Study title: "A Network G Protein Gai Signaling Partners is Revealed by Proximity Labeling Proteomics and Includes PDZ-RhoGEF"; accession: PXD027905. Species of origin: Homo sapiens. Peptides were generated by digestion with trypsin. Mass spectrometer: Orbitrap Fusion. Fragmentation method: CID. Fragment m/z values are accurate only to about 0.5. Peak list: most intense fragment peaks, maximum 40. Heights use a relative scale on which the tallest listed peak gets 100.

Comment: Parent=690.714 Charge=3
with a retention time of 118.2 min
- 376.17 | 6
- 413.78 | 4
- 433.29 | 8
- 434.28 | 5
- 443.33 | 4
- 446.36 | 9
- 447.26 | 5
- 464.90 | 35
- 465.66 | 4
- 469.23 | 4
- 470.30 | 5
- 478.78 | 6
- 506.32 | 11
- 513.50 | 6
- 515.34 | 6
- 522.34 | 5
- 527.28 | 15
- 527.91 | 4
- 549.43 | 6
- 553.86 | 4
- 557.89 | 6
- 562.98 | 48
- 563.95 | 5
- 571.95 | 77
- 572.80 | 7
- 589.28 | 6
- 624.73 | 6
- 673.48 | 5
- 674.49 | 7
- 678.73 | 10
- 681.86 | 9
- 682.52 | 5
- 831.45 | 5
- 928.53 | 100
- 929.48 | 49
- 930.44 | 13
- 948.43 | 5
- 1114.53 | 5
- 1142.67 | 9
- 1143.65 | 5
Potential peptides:
- LK[TMT6plex]GEIDASVPELEGDLR (prob. 0.99)
Theoretical neutral mass: 2069.1207 Da
Explained intensity: 67%
Backbone bonds with an ion: 6 of 16
Protein: Neuroblast differentiation-associated protein AHNAK (AHNAK, Q09666)
Location: 1795-1811
Protein's organism: Homo sapiens
Peak assignments:
m/z 464.90: y8++
m/z 478.78: b7++
m/z 522.34: b8++
m/z 557.89: y10++
m/z 562.98: b9-H2O++
m/z 571.95: b9++
m/z 589.28: y5
m/z 831.45: y7
m/z 928.53: y8
m/z 929.48: y8 isotope
m/z 948.43: b16++
m/z 1114.53: y10
m/z 1142.67: b9
m/z 1143.65: b9 isotope